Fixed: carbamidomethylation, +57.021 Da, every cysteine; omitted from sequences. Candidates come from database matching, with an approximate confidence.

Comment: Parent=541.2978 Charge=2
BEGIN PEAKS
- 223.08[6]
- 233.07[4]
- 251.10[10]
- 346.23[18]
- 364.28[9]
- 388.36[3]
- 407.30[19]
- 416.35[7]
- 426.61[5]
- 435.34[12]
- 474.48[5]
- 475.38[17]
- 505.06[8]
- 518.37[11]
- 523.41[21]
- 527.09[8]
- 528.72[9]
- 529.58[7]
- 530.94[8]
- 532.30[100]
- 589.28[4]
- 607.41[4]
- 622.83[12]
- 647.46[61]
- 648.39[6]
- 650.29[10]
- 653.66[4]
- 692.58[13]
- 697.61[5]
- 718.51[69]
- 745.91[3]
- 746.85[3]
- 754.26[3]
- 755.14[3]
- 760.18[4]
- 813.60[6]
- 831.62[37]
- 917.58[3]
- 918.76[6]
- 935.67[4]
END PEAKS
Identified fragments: 233.07 [b(2)-H2O], 251.10 [b(2)], 346.23 [b(3)-H2O], 364.28 [b(3)], 388.36 [y(3)], 407.30 [a(4)], 416.35 [y(8)²⁺], 435.34 [b(4)], 475.38 [y(4)], 518.37 [b(5)-H2O], 532.30 [p-H2O²⁺], 607.41 [b(6)], 647.46 [y(6)], 648.39 [y(6) iso1], 718.51 [y(7)], 813.60 [y(8)-H2O], 831.62 [y(8)], 917.58 [b(9)-H2O], 918.76 [y(9)], 935.67 [b(9)]
Proposed peptides: {"YSIATASQLK": "99%"}
Modifications: none
Chemical formula: C48H80N12O16
Calculated mass: 1080.5815 Da
Mass error: -0.4 ppm
Order not shown by the fragments: T5-A6, Q8-L9

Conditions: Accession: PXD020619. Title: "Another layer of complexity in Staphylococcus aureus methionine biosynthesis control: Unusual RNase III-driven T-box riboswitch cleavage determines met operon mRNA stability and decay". In terms of species, the sample is from Staphylococcus aureus subsp. aureus str. Newman. Experimental condition: strain: Newman; material: cells; medium: chemically defined medium without methionine; treatment: methionine addition after methionine deprivation; dose: 10 mM methionine. Proteins were subjected to digestion with trypsin. MS2 resolution: low (0.5 m/z tolerance).